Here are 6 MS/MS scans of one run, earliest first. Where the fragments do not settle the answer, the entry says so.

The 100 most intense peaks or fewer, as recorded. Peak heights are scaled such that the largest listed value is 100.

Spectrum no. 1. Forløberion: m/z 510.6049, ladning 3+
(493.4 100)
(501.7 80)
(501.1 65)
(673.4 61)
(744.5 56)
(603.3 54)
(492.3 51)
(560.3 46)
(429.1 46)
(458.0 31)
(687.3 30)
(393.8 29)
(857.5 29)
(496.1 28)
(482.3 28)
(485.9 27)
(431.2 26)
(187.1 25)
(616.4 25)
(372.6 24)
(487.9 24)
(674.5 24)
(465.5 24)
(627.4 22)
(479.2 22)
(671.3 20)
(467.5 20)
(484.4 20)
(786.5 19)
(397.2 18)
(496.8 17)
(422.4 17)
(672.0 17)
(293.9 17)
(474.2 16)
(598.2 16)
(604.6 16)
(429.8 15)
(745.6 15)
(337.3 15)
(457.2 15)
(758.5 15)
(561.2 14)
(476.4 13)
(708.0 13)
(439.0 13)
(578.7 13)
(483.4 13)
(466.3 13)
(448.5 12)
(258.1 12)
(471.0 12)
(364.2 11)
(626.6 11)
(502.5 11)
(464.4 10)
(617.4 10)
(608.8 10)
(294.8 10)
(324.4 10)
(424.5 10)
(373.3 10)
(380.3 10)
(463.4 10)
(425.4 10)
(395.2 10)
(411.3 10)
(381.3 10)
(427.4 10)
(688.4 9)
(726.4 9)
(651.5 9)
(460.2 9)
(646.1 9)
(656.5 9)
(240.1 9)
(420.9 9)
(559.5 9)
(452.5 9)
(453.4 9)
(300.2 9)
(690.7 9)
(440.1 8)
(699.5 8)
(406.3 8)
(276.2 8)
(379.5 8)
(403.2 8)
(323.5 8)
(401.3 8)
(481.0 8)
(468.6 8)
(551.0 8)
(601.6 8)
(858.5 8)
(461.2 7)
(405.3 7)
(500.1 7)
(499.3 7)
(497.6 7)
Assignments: {"560.3": "y4", "673.4": "y5 +I", "744.5": "y6 +A", "422.4": "y7++ +V", "458.0": "y8++ +A", "616.4": "b6", "687.3": "b7 +A", "786.5": "b8 +V", "393.8": "b8++", "857.5": "b9 +A", "485.9": "b10++ +I", "300.2": "b3-H2O", "499.3": "b5-H2O", "429.1": "b9++ or b4-NH3", "561.2": "y4 isotope", "617.4": "b6 isotope", "674.5": "y5 isotope", "688.4": "b7 isotope", "745.6": "y6 isotope", "858.5": "b9 isotope"}
Likeliest peptide: GMEQAVAVAIE[Carbamidomethyl]NLK
ID confidence: very low
Next best: GMEQAVAVAIENLK[Carbamidomethyl] (very low)
Same sequence; the site is what is uncertain.
Observed mass: 1528.793 Da

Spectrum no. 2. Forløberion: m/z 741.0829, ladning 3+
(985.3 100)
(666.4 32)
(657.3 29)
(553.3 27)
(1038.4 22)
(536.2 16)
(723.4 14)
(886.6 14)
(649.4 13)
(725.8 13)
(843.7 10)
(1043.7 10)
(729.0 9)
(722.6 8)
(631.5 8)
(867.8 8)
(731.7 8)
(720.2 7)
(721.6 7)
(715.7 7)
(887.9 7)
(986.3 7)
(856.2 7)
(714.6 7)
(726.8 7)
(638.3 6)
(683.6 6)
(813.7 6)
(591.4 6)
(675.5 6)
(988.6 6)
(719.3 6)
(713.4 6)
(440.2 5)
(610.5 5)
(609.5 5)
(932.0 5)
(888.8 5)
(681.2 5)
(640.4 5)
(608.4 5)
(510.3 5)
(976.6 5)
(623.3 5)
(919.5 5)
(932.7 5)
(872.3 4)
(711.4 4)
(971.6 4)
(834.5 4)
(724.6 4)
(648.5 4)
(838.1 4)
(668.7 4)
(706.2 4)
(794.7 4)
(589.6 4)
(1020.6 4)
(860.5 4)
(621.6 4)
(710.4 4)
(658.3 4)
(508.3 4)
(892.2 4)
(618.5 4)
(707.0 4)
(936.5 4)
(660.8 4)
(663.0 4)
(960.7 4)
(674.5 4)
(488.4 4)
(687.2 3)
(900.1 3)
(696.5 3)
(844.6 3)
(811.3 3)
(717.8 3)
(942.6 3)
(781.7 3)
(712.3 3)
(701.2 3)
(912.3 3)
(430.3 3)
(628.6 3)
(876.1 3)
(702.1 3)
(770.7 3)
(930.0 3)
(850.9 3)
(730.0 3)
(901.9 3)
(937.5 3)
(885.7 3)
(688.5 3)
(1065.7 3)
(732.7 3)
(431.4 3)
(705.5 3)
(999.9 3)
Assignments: {"488.4": "y4", "843.7": "y7 +QNL", "942.6": "y8 +V", "1043.7": "y9 +T", "985.3": "y18++", "657.3": "y18+++", "1065.7": "b10", "867.8": "b16++", "1038.4": "b19++ +EIV", "631.5": "b12-H2O++", "666.4": "a6", "844.6": "y7 isotope"}
Likeliest peptide: [Delta:H(2)C(2)]-LLPGRMGGEQITVQNLEIVK
ID confidence: high
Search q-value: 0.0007 | From protein: Large ribosomal subunit protein uL3 (rplC, P42920) | Observed mass: 2220.227 Da

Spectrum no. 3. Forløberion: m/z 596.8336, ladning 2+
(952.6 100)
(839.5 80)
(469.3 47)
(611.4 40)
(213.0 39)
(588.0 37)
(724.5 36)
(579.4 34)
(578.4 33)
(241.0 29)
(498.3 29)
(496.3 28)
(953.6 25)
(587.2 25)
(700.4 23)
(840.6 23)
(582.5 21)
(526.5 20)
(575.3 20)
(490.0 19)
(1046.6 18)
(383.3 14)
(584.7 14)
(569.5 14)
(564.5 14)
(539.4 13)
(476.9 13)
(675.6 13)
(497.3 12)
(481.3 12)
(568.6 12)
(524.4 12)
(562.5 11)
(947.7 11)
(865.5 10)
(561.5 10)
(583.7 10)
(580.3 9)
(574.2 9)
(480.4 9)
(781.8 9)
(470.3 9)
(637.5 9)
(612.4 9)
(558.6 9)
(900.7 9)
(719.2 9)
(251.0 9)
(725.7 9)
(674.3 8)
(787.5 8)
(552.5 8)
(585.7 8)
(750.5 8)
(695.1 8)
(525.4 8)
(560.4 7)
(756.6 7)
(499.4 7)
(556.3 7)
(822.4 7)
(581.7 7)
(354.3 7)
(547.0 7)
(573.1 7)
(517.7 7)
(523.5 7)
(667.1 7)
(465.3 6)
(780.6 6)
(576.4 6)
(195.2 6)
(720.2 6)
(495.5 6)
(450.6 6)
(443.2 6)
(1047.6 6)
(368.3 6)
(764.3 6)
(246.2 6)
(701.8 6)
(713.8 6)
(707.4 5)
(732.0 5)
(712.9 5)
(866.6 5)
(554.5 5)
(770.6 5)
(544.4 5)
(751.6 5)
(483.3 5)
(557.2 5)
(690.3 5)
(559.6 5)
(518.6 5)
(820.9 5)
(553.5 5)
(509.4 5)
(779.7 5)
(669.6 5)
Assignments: {"246.2": "y2 +VK", "383.3": "y3 +H", "498.3": "y4 +D", "611.4": "y5 +I", "724.5": "y6 +L", "839.5": "y7 +D", "952.6": "y8 +L", "476.9": "y8++", "526.5": "y9++ +V", "241.0": "b2 +[Delta:H(2)C(2)]-DV", "354.3": "b3 +L", "469.3": "b4 +D", "582.5": "b5 +L", "947.7": "b8 +IDH", "1046.6": "b9 +V", "481.3": "y4-NH3", "707.4": "y6-NH3", "213.0": "a2", "588.0": "parent-H2O++", "470.3": "b4 isotope", "499.4": "y4 isotope", "612.4": "y5 isotope", "725.7": "y6 isotope", "840.6": "y7 isotope", "953.6": "y8 isotope", "1047.6": "b9 isotope"}
Likeliest peptide: [Delta:H(2)C(2)]-DVLDLIDHVK
ID confidence: moderate
Observed mass: 1191.653 Da

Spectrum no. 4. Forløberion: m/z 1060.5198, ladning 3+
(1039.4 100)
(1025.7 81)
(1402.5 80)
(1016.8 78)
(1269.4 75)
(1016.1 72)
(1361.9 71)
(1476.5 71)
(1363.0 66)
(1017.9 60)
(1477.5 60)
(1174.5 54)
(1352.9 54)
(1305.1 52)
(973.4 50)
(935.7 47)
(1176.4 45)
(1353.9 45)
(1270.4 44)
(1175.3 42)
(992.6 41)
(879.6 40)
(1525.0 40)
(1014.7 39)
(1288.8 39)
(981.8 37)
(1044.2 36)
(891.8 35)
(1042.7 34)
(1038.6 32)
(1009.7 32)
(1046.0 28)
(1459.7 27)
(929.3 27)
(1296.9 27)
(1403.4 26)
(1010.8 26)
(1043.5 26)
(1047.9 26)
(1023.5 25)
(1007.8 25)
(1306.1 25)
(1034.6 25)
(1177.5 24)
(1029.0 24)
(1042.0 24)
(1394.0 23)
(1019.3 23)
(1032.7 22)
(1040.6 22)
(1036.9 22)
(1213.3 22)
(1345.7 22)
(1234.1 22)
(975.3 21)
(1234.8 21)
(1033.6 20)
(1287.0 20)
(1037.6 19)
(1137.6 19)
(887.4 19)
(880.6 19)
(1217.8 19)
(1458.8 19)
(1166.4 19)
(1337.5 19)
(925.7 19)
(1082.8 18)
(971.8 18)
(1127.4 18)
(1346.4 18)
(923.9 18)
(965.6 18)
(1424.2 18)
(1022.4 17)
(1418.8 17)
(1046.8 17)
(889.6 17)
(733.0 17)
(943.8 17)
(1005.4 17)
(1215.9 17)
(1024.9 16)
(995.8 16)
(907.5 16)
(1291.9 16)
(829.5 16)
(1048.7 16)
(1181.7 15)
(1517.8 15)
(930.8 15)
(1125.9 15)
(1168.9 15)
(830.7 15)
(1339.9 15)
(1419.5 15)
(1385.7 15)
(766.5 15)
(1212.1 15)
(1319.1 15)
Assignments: {"879.6": "y7", "992.6": "y8 +I", "981.8": "y17++", "1174.5": "y21++", "1345.7": "y24++ +DEV", "1419.5": "y25++ +M[Oxidation]", "889.6": "b8", "1217.8": "b11 +QEA", "965.6": "b17++", "880.6": "y7 isotope"}
Likeliest peptide: LIDM[Oxidation]DEVGQEAVQRAEESGIIFIDEIDK picked at isotope +1
ID confidence: high
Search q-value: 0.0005 | From protein: ATP-dependent protease ATPase subunit ClpY (clpY, P39778) | Observed mass: 3178.538 Da (M+1 peak)

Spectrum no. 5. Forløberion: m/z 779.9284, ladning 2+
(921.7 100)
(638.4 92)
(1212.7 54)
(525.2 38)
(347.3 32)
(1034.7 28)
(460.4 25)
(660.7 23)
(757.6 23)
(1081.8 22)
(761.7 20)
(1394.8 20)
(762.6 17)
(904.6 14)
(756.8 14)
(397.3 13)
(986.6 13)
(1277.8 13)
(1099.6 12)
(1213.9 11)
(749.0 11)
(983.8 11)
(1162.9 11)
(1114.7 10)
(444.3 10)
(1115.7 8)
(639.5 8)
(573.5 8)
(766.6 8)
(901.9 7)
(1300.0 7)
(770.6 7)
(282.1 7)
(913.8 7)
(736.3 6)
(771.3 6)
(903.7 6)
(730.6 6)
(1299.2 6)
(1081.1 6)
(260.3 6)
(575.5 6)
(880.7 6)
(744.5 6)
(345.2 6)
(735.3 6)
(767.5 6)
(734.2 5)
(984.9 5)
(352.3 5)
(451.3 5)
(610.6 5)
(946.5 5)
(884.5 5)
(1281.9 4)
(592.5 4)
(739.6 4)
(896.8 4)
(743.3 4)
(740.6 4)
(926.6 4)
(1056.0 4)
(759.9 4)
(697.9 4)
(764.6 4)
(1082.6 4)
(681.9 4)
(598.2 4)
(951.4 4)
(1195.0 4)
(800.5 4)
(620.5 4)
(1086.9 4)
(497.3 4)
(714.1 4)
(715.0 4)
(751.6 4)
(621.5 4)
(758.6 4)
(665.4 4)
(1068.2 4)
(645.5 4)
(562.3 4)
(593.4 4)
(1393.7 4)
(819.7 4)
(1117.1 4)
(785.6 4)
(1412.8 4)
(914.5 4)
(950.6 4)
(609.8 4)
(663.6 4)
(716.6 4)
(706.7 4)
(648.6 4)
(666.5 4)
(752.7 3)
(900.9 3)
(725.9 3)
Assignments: {"260.3": "y2 +LK", "347.3": "y3 +S", "460.4": "y4 +L", "1034.7": "y10", "1162.9": "y11 +K", "638.4": "y12++ +I", "397.3": "b3 +[Delta:H(2)C(2)]-EQI", "525.2": "b4 +K", "1099.6": "b10", "1212.7": "b11 +L", "1412.8": "b13 +SL", "764.6": "b7-H2O", "1394.8": "b13-H2O", "1213.9": "b11 isotope"}
Likeliest peptide: [Delta:H(2)C(2)]-EQIKVASGMELSLK
ID confidence: high
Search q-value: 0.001 | From protein: Biotin carboxylase 1 (accC1, P49787) | Observed mass: 1557.842 Da

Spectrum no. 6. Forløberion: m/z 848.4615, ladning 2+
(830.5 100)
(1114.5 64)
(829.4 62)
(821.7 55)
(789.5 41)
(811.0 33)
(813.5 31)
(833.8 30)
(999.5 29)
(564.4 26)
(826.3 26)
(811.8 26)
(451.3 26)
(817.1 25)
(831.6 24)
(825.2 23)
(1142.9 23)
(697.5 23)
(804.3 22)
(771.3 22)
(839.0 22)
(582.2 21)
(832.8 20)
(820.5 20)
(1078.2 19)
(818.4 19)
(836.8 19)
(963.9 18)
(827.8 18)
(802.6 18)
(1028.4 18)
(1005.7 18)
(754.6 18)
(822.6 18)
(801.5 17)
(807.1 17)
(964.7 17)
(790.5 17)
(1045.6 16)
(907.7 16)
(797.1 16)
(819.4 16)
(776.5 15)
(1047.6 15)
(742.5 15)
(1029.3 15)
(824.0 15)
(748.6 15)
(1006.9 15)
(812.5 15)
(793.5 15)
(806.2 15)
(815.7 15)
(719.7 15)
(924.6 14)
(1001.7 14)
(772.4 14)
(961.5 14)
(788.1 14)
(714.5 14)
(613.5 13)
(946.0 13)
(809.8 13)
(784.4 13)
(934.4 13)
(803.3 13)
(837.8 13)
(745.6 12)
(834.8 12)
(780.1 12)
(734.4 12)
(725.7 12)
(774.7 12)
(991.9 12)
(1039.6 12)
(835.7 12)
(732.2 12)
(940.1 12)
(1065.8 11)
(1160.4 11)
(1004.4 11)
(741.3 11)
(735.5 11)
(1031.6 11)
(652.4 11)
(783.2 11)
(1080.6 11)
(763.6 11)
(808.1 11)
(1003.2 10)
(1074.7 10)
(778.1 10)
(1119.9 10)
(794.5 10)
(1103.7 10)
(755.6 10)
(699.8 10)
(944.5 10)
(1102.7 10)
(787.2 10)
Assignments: {"732.2": "y7", "789.5": "y8 +G", "999.5": "y10 +PI", "1114.5": "y11 +D", "582.2": "b5", "697.5": "b6 +D", "907.7": "b8 +PI", "451.3": "b4-H2O", "564.4": "b5-H2O", "776.5": "b7-H2O", "1047.6": "b10-H2O", "790.5": "y8 isotope"}
Likeliest peptide: [Delta:H(2)C(2)]-IDITIDPIGTLSNQIG
ID confidence: very low
Observed mass: 1694.908 Da

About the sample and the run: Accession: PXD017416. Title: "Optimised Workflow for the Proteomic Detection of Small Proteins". In terms of species, the sample is from Bacillus subtilis subsp. subtilis str. 168. Sample details: strain: 168 trp+; material: cells (intracellular proteins); extract: Lys-C digest; method: LTQ Orbitrap Elite, CID. The method of fragmentation was CID. Fragments were measured at unit resolution, so match them within 0.5 m/z.